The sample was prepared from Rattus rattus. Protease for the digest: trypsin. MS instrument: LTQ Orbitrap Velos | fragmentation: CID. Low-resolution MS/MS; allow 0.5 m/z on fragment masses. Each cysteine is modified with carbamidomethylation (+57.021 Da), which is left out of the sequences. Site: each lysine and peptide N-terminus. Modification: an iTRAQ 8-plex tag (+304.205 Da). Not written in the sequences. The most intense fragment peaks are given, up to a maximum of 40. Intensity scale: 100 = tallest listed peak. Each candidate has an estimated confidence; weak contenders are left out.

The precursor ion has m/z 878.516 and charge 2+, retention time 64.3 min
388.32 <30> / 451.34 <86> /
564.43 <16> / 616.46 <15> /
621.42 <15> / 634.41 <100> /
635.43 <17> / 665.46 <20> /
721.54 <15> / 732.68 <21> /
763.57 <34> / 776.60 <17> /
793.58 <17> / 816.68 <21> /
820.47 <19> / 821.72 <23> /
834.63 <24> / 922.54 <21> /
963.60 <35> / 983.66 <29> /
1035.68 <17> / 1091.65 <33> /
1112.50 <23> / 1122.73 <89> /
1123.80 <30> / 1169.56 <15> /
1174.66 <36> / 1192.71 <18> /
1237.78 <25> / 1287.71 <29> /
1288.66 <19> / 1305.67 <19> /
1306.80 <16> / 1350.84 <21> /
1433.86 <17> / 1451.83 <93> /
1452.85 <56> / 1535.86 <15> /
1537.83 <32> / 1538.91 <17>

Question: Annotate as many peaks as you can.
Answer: 634.41 b3 | 1122.73 y7 | 451.34 y1 | 1174.66 b8-H2O | 963.60 b6 | 1091.65 b7 | 1123.80 y7 iso1 | 1287.71 b9-H2O | 1237.78 y8 | 834.63 b5 | 1350.84 y9 | 922.54 y5 | 665.46 y3 | 1288.66 b9-H2O iso1 | 1305.67 b9 | 1192.71 b8 | 793.58 y4 | 1035.68 y6 | 776.60 y4-NH3 | 635.43 b3 iso1 | 564.43 y2 | 1306.80 b9 iso1 | 616.46 b3-H2O | 721.54 b4

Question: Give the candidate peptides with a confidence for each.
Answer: TLDSLEQTIK 0.99

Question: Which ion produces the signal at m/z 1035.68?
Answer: mz=1035.68; ion=y6; description=the last 6 residues (LEQTIK), charge 1+